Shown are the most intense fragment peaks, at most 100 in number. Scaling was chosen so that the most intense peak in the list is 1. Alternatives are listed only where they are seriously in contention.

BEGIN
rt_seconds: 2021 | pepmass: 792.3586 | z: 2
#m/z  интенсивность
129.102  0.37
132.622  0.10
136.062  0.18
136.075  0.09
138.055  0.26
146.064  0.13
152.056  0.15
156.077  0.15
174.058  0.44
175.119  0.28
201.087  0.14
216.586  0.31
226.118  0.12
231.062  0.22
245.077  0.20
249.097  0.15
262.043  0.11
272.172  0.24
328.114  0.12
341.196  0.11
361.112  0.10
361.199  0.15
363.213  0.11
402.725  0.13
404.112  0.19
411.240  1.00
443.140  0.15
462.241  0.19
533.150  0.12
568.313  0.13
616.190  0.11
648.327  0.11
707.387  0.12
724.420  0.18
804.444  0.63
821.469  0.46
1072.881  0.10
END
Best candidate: [Acetyl]-MDDETEPPQARPR 99%
Mods: acetylation on the N-terminus | Mass error: -1.2 ppm | Share of listed intensity explained: 58% | Bond coverage: 7 of 12
Matched peaks: 146.064 [a1], 174.058 [b1], 175.119 [y1], 226.118 [PQ internal], 231.062 [DD internal], 245.077 [DE internal], 272.172 [y2], 402.725 [y7-NH3++], 404.112 [b3], 411.240 [y7++], 533.150 [b4], 616.190 [b5-H2O], 707.387 [y6-NH3], 724.420 [y6], 804.444 [y7-NH3], 821.469 [y7]

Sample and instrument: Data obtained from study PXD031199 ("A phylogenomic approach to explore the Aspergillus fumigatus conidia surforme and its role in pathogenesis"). Protease: trypsin. Instrument = Q Exactive HF.